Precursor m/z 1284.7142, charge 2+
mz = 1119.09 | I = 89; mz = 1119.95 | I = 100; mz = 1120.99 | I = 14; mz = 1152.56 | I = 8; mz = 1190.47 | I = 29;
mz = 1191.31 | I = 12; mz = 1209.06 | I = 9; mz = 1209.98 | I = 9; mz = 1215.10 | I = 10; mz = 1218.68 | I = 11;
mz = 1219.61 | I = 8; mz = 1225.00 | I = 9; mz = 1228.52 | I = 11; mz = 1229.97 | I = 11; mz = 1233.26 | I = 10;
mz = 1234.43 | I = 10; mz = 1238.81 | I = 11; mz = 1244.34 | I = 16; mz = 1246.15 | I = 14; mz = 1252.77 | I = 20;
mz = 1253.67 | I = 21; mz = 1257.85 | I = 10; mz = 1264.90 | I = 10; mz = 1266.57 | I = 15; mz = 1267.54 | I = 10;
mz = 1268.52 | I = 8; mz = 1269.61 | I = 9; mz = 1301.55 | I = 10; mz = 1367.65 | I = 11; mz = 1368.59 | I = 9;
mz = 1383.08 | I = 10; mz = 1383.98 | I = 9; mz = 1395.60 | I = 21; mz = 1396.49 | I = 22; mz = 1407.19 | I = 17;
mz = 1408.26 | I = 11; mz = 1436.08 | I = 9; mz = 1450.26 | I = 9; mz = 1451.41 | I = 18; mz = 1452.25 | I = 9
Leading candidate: unassigned

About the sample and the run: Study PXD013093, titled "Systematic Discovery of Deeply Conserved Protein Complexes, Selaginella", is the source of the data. Sample origin: Selaginella moellendorffii. The sample: run type: fraction series; material: green tissue; extract: native protein extract, size exclusion chromatography; fraction: SEC fraction 26. For digestion, trypsin was used. MS instrument: Orbitrap Fusion Lumos. Expect fragment mass errors of up to 0.5 m/z.